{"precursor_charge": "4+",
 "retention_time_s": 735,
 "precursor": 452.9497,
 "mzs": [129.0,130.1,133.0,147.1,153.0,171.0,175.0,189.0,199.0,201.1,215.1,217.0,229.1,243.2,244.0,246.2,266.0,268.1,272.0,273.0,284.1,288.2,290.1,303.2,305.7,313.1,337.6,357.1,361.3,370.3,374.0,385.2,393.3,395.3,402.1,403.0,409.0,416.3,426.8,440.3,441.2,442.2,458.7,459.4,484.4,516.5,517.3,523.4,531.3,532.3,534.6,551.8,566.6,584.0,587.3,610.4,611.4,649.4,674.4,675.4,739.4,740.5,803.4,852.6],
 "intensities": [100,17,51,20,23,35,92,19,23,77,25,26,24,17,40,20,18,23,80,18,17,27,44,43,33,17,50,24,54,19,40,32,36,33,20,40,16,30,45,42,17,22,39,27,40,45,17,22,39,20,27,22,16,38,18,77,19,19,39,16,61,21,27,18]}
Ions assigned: 175.0 [y1+]; 290.1 [b2+]; 303.2 [y2+]; 402.1 [y6++]; 440.3 [y3+]; 442.2 [b4-H2O+]; 458.7 [y7++]; 516.5 [y8++]; 587.3 [y4+]; 674.4 [y5+]; 803.4 [y6+]
Best hit: EC[+57.0215]IGGC[+57.0215]TDLESM[+15.9949]HKR (prob. 0.99)
PTMs: carbamidomethylation on C2, carbamidomethylation on C6 and oxidation on M12
Bond coverage: 9 of 14
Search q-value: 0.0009

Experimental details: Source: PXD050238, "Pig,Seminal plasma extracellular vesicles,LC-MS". The sample was sourced from Sus scrofa domesticus. Recorded for this sample: strain: Yorkshire; material: seminal plasma extracellular vesicles; extract: ultracentrifugation-isolated vesicles, urea lysis, FASP trypsin digest. Proteolytic enzyme: trypsin. Spectra were acquired by HCD fragmentation; the instrument was Orbitrap Fusion. MS2 resolution: low (0.5 m/z tolerance).